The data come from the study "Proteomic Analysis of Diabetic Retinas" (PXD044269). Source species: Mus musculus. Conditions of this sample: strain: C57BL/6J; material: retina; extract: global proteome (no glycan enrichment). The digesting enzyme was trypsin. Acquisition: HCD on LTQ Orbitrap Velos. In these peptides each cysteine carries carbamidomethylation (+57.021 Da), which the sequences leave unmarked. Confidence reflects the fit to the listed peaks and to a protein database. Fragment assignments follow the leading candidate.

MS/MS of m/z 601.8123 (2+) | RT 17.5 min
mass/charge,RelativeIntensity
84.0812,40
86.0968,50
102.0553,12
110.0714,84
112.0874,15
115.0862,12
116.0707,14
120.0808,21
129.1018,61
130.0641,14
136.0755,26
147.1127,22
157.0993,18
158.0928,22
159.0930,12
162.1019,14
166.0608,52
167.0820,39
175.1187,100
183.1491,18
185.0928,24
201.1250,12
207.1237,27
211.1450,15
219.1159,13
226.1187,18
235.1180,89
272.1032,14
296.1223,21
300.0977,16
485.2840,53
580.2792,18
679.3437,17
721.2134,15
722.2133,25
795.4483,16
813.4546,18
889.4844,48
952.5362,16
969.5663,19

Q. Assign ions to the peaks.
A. 175.1187 y1 | 86.0968 imm(L/I) | 889.4844 y7 | 167.0820 b2-H2O | 136.0755 imm(Y) | 185.0928 b2 | 158.0928 y1-NH3 | 296.1223 b3-H2O | 157.0993 a2 | 580.2792 y4 | 679.3437 y5 | 112.0874 imm(R-NH3) | 102.0553 imm(E)

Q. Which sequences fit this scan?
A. {"PSEPLVQNYR": "99%"}

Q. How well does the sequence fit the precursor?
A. The calculated m/z comes out at 601.8118, for an error of +0.8 ppm.

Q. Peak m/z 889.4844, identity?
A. m/z 889.4844 corresponds to y7, i.e. the last 7 residues (PLVQNYR), charge 1+.